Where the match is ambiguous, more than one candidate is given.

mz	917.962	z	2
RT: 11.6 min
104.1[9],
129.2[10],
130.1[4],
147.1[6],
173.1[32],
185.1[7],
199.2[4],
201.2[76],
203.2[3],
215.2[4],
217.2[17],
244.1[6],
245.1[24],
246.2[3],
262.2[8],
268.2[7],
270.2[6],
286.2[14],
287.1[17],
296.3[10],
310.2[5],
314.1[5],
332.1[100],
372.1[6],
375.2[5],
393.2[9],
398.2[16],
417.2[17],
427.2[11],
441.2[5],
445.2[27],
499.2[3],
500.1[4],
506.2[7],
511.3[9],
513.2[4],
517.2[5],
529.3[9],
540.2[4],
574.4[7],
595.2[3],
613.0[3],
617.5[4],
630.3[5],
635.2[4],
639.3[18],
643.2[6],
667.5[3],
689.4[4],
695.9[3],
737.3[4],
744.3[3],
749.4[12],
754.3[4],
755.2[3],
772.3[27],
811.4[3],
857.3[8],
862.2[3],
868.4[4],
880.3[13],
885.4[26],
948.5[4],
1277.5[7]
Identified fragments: 104.1 immonium M, 129.2 y1-H2O, 147.1 y1, 173.1 a2, 201.2 b2, 244.1 y2-H2O, 245.1 y2-NH3, 262.2 y2, 314.1 b3-H2O, 332.1 b3, 375.2 y3-H2O, 393.2 y3, 417.2 a4, 427.2 b4-H2O, 445.2 b4, 506.2 y4, 635.2 y5, 639.3 y11²⁺, 695.9 y12²⁺, 749.4 y6, 880.3 y7, 1277.5 y11
Peptide call: TVMLIPGDKMNEIMDK, 99%
Modified residues: none
Formula: C78H135N19O25S3
Calculated mass: 1833.9039 Da

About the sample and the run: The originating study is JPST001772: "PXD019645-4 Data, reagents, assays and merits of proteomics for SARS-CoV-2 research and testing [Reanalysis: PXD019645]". Cleaved with trypsin. Spectrometer: Orbitrap Fusion Lumos. MS2 resolution: low (0.5 m/z tolerance).